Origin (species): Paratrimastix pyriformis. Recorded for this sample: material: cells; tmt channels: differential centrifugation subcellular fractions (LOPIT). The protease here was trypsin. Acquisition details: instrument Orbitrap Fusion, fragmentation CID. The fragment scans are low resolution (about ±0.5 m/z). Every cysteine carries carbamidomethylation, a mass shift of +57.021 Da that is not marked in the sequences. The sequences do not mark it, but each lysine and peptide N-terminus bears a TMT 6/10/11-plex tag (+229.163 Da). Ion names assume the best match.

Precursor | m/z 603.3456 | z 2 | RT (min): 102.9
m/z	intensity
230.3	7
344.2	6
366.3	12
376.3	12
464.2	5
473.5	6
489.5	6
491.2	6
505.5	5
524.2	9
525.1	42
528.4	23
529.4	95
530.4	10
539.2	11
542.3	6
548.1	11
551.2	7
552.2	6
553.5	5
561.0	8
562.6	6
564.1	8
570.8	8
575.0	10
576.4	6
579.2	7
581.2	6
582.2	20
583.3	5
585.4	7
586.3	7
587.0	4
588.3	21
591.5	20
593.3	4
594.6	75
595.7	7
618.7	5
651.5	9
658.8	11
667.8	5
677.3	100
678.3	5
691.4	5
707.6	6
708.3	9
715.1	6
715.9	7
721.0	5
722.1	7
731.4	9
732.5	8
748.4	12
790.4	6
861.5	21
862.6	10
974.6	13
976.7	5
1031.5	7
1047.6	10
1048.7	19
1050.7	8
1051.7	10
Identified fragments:
ion	m/z
y5	529.4
y8	862.6
b1	344.2
b2	491.2
b4	677.3
b5	748.4
b6	861.5
b7	974.6
b8	1031.5
b5-NH3	731.4
p-H2O^2	594.6
y5 isotope	530.4
b4 isotope	678.3
Peptide: NFADALIGR
Conf.: secure, 99%
Calculated mass: 1204.6767 Da
Intensity explained: 44%
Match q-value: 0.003
From protein: Ion-transporting P-type ATPase (PAPYR_4941, A0ABQ8UL26)
Position in protein: 2532-2540
Protein's organism: Paratrimastix pyriformis